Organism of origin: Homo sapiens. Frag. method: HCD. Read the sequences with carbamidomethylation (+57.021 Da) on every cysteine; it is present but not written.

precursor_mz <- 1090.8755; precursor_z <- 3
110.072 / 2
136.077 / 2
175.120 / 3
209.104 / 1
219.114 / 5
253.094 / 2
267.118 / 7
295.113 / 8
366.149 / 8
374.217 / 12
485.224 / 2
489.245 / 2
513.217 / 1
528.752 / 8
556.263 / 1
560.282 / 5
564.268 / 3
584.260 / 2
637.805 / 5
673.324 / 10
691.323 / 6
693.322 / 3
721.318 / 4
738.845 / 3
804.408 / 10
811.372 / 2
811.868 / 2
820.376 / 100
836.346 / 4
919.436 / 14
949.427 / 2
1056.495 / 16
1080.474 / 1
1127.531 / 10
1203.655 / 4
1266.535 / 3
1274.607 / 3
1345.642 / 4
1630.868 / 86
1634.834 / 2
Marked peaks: y_14^2 at 820.376; y_9 at 1056.495; y_8 at 919.436; y_3 at 374.217; y_10 at 1127.531; y_12^2 at 673.324; y_7 at 804.408; int. YM at 295.113; int. YMA at 366.149; y_9^2 at 528.752; int. YM-28 at 267.118; y_6 at 691.323; int. AF at 219.114; y_11^2 at 637.805; y_5 at 560.282; y_12 at 1345.642; y_1 at 175.120; y_10^2 at 564.268; y_11 at 1274.607; y_13^2 at 738.845; imm. H at 110.072; y_14-17^2 at 811.868; y_14-18^2 at 811.372; y_4 at 489.245; imm. Y at 136.077; int. HD at 253.094; int. YMAF at 513.217; int. AH at 209.104
Candidate: SVEAQPPWLPGLEARYMAFAHDLMADAQR
Reliability: very likely, 90%
Molecular formula: C146H220N40O42S2
Share of listed intensity explained: 69%
Protein match: Arylsulfatase A (ARSA, P15289)
Location: 186-214
Residues whose order the peaks leave open: S1-R15, A27-Q28